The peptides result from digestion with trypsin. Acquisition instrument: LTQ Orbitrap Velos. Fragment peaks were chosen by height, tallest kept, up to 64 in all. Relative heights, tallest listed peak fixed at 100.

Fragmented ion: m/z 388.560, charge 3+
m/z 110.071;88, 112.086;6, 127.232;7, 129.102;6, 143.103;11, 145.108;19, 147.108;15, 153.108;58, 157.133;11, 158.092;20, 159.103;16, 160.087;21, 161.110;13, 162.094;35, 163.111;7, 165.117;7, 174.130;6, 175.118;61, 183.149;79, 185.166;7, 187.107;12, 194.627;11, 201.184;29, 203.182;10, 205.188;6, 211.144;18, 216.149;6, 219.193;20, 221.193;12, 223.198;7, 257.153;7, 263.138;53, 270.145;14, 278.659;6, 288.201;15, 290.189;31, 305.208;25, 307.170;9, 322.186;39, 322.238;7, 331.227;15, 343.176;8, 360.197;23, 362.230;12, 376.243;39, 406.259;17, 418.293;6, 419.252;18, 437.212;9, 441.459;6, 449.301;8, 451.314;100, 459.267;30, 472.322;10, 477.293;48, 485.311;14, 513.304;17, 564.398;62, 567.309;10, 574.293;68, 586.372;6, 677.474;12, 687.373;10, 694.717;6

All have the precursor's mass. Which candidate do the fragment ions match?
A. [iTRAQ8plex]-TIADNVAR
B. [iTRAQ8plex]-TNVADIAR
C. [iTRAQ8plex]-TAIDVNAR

The answer is [iTRAQ8plex]-TAIDVNAR, option C. Series b and y, matched ions: 4 for A, 2 for B and 7 for C.

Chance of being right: 0.99
Ion assignments: Imm-R-NH3 (112.09) | y1-NH3+ (158.09) | y1+ (175.12) | y3-NH3+ (343.18) | y3+ (360.20) | b1+ (406.26) | a2+ (449.30) | y4+ (459.27) | b2+ (477.29) | y5+ (574.29) | y6+ (687.37)